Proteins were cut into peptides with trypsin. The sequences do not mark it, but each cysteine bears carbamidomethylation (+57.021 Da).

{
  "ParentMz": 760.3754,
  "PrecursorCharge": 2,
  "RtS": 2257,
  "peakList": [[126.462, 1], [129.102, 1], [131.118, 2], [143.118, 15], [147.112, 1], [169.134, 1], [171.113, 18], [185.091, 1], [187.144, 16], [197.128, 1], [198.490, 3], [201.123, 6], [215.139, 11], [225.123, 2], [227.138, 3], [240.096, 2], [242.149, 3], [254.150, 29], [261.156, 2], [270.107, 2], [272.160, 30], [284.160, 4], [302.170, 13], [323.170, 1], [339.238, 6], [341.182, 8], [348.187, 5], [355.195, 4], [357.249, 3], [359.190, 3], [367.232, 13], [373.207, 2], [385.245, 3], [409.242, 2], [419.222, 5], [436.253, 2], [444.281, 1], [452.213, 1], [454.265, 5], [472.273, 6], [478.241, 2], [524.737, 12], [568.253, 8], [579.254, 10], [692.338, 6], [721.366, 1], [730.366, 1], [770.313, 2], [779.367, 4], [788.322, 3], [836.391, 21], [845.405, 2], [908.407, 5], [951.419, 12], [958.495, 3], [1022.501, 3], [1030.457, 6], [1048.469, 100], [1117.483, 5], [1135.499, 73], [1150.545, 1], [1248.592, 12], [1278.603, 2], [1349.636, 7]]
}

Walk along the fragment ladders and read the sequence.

The precursor ion (m/z 760.3754, charge 2+) has a neutral mass of 1518.736 Da.

The y series goes from the C-terminus, and its starting value is water plus a proton (19.018):
y1 147.112: +128.094 = K
y(n) 261.156: +114.044 = tentatively N, or G + G
y(n) 348.187: +87.031 = S
y(n) 419.222: +71.035 = A
y(n) 579.254: +160.032 = C(+57.02)
y(n) 692.338: +113.084 = L/I
y(n) 779.367: +87.029 = S
y(n) 836.391: +57.024 = G
y(n) 951.419: +115.028 = D
y(n) 1048.469: +97.050 = P
y(n) 1135.499: +87.030 = S
y(n) 1248.592: +113.093 = L/I
y(n) 1349.636: +101.044 = T
Interval from the last y ion to the full peptide (MH+): 170.11 = a gap consistent with A + V, or G + L/I

b series, read from the N-terminus, beginning at a proton (1.007):
b2 171.113: +170.106 = a gap consistent with A + V, or G + L/I
b3 272.160: +101.047 = T
b4 385.245: +113.085 = L/I
b5 472.273: +87.028 = S

From these steps alone: <170.106>TLSPDGSLCAS<114.044>K. L is written for L/I.

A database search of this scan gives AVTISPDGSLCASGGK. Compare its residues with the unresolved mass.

Gap 170.106 -> AV (170.106)
Gap 114.044 -> GG (114.043)
Whole peptide: calculated 1518.735 Da, measured 1518.736.

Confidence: 99%
Labelled peaks: 129.102 (y1-H2O); 143.118 (a2); 147.112 (y1); 171.113 (b2); 185.091 (internal-SP); 187.144 (internal-TI-CO); 197.128 (internal-TI-H2O); 201.123 (internal-VT); 215.139 (internal-TI); 254.150 (b3-H2O); 261.156 (y3); 270.107 (internal-PDG); 272.160 (b3); 284.160 (internal-TIS-H2O); 302.170 (internal-TIS); 348.187 (y4); 357.249 (a4); 367.232 (b4-H2O); 385.245 (b4); 419.222 (y5); 444.281 (a5); 454.265 (b5-H2O); 472.273 (b5); 524.737 (y11^2); 568.253 (y12^2); 579.254 (y6); 692.338 (y7); 779.367 (y8); 836.391 (y9); 951.419 (y10); 1030.457 (y11-H2O); 1048.469 (y11); 1117.483 (y12-H2O); 1135.499 (y12); 1248.592 (y13); 1349.636 (y14)